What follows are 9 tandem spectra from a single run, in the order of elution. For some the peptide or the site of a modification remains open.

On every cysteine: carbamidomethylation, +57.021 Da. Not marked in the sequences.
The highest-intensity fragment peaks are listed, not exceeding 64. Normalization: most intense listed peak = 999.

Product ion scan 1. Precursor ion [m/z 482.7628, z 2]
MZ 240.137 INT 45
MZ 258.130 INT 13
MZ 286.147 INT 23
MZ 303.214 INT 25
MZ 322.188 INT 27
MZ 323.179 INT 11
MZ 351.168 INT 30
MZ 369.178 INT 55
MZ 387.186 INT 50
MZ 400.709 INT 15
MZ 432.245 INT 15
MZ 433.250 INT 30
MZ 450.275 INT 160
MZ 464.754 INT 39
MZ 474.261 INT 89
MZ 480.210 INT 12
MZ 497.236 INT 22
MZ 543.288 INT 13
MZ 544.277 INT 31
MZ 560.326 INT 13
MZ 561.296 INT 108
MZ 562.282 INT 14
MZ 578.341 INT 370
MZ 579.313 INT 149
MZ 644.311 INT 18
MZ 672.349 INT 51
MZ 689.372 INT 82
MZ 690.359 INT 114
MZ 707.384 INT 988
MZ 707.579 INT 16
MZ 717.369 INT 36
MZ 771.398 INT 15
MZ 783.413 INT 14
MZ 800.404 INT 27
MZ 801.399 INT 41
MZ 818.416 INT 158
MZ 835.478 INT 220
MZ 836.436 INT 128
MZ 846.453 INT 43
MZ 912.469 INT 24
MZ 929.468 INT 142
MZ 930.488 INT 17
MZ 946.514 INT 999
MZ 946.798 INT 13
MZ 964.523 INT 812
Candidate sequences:
1) EKEQFRK, probability 99%
Elemental formula: C42H69N13O13
Interpreted peaks: 240.137 b2-H2O+, 258.130 b4++, 303.214 y2+, 369.178 b3-H2O+, 387.186 b3+, 400.709 b6-H2O++, 497.236 b4-H2O+, 578.341 y4+, 689.372 y5-H2O+, 690.359 y5-NH3+, 707.384 y5+, 800.404 b6-H2O+, 818.416 b6+, 835.478 y6+, 964.523 parent+

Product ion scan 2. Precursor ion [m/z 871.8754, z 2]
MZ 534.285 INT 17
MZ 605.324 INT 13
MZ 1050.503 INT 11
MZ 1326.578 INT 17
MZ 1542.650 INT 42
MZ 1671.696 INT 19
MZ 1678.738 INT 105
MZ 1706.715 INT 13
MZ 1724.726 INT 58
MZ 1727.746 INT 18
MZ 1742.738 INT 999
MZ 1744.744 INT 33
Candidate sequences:
1) AESEEM(ox)ETSQAGSKDK, probability 90%
Elemental formula: C67H111N19O33S
Interpreted peaks: 534.285 y5+, 605.324 y6+, 1050.503 y10+, 1326.578 y12+, 1542.650 y14+, 1671.696 y15+, 1742.738 parent+

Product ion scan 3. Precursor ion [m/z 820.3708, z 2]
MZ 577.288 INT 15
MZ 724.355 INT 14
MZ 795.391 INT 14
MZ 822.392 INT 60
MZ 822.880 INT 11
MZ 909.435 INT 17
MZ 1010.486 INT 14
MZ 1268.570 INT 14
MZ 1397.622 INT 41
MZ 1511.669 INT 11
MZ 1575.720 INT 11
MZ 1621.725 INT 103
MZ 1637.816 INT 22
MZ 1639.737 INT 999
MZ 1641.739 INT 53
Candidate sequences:
1) ELEEETNAFNCRK, probability 90%
Elemental formula: C67H106N20O26S
Interpreted peaks: 577.288 y4+, 724.355 y5+, 795.391 y6+, 909.435 y7+, 1010.486 y8+, 1268.570 y10+, 1397.622 y11+, 1639.737 parent+

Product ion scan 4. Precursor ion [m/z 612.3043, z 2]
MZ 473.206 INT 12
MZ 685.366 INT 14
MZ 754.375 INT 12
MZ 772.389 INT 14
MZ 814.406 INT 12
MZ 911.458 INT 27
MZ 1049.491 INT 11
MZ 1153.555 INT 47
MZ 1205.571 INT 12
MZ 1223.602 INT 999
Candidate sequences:
1) (pyro)-QPSPEELRER, probability 60%
2) anything else, probability 40%
Interpreted peaks: 685.366 y5-NH3+, 814.406 y6-NH3+, 911.458 y7-NH3+, 1049.491 b9+, 1223.602 parent+

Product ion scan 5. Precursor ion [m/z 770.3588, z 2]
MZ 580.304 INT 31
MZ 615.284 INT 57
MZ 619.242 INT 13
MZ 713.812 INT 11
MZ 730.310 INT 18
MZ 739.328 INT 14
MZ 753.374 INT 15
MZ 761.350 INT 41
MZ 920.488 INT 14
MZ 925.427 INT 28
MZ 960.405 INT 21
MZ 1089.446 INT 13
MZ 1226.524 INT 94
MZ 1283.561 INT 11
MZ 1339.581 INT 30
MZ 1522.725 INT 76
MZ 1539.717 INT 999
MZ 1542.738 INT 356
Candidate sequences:
1) QGCRDLTEELYR, probability 60%
2) anything else, probability 40%
Interpreted peaks: 580.304 y4+, 761.350 parent-H2O++, 960.405 b8+, 1089.446 b9+, 1539.717 parent+

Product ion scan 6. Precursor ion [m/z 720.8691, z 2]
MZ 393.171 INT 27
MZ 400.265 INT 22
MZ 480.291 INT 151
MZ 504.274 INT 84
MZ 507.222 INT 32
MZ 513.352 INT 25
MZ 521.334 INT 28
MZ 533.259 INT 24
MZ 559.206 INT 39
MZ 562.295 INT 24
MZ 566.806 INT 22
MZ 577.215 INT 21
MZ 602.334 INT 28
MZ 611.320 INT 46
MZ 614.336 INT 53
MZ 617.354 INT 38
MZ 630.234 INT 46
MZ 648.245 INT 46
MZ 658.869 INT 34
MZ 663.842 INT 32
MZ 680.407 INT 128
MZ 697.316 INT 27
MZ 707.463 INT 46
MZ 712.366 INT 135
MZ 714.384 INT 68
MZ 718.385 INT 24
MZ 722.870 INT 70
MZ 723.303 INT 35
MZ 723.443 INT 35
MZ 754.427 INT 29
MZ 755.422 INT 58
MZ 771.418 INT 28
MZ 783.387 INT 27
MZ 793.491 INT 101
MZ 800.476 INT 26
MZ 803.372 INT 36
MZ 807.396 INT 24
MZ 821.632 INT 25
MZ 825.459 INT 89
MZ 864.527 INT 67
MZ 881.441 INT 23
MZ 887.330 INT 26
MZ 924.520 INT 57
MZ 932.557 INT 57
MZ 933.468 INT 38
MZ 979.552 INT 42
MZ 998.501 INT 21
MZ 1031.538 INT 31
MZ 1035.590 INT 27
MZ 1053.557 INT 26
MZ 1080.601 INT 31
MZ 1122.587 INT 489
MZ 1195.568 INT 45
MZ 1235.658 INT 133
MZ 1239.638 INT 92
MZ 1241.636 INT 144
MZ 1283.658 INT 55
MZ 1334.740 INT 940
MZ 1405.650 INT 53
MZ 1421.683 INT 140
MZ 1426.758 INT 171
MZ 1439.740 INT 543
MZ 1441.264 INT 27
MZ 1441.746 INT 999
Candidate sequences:
1) TGDSTDALSLPHVK, probability 90%
Elemental formula: C61H101N17O23
Interpreted peaks: 480.291 y4+, 630.234 b7-H2O+, 648.245 b7+, 680.407 y6+, 793.491 y7+, 864.527 y8+, 979.552 y9+, 1080.601 y10+

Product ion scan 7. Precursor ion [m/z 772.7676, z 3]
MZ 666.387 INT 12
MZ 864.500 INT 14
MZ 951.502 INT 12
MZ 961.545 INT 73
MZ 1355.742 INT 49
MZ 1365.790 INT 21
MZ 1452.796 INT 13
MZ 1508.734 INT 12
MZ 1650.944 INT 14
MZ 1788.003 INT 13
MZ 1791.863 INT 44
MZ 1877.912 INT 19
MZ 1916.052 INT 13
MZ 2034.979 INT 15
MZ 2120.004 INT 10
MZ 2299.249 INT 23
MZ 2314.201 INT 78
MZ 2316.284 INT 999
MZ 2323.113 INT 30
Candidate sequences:
1) SSILQHERPPPLPPTPTPVPR, probability 90%
Elemental formula: C105H170N30O29
Interpreted peaks: 666.387 y6+, 864.500 y8+, 951.502 b8+, 961.545 y9+, 1355.742 b12+, 1365.790 y13+, 1452.796 b13+, 1650.944 y15+, 1788.003 y16+, 1916.052 y17+, 2316.284 parent+

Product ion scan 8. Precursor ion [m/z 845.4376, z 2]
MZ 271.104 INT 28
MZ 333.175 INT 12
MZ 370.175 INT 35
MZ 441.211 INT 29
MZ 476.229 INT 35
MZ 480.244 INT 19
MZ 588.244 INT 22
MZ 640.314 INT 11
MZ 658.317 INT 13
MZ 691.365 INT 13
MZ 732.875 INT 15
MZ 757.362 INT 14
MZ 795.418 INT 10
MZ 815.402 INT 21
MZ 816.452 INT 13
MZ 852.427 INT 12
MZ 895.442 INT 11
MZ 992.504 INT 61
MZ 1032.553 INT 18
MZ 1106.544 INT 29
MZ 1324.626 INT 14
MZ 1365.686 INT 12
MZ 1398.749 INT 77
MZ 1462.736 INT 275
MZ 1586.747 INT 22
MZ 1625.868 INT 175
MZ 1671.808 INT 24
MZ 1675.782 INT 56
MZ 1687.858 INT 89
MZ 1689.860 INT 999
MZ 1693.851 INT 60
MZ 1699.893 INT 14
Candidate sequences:
1) NLPM(ox)SVTDIVKPGM(ox)R, probability 90%
Elemental formula: C71H124N20O23S2
Interpreted peaks: 476.229 y4+, 640.314 b6-H2O+, 658.317 b6+, 1032.553 y9+, 1365.686 y12+, 1398.749 y13-CH4SO+, 1462.736 y13+, 1689.860 parent+

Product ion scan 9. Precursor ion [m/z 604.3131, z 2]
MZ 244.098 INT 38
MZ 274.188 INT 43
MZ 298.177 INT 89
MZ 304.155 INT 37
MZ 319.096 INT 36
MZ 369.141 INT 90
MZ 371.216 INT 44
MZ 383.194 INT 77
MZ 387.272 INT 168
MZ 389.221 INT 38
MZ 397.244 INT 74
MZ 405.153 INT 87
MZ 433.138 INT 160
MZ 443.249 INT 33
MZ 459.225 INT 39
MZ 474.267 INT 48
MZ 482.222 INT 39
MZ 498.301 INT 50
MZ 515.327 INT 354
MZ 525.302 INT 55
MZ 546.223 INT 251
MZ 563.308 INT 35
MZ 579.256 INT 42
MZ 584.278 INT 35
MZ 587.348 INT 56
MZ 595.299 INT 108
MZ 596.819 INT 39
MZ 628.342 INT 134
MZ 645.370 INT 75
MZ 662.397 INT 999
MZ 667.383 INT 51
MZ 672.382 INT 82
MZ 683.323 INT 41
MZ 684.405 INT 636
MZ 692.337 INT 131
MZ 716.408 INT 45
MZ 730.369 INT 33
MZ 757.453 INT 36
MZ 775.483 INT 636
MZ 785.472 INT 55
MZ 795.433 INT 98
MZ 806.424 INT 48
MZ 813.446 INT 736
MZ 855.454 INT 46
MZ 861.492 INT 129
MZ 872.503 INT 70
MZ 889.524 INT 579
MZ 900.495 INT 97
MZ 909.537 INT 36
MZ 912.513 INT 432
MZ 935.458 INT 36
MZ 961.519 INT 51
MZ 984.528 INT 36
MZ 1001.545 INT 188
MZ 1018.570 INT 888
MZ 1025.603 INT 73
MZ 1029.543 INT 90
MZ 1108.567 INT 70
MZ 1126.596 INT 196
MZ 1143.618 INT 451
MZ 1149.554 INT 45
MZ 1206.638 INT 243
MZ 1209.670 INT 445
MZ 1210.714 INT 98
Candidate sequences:
1) (ac)-M(ox)ENLFQLVR, probability 99%
Elemental formula: C53H86N14O16S
Interpreted peaks: 274.188 y2+, 319.096 b2+, 369.141 b3-CH4SO+, 387.272 y3+, 389.221 int(LFQ), 433.138 b3+, 482.222 b4-CH4SO+, 498.301 y4-NH3+, 515.327 y4+, 546.223 b4+, 595.299 parent-H2O++, 645.370 y5-NH3+, 662.397 y5+, 775.483 y6+, 872.503 y7-NH3+, 889.524 y7+, 1001.545 y8-NH3+, 1018.570 y8+

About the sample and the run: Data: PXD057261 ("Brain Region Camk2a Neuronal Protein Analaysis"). The biological source of the sample is Mus musculus. Camk2a+ excitatory neurons in mice were labelled in vivo with a cell-type-specific BONCAT tool (mutant PheRS expressed under Camk2a-Cre), brain regions were dissected, and labelled nascent proteins were enriched and analysed by LC-MS. These runs compare cortex from a BONCAT transgenic mouse with a wild-type background control to identify labelled neuronal proteins. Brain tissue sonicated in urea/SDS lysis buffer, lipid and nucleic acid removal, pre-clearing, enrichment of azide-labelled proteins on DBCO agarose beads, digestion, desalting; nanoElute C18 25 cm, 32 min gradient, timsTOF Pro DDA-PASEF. Conditions of this sample: extract: BONCAT-labelled protein enrichment (DBCO beads). For digestion, trypsin was used. The mass spectrometer used for acquisition was timsTOF Pro.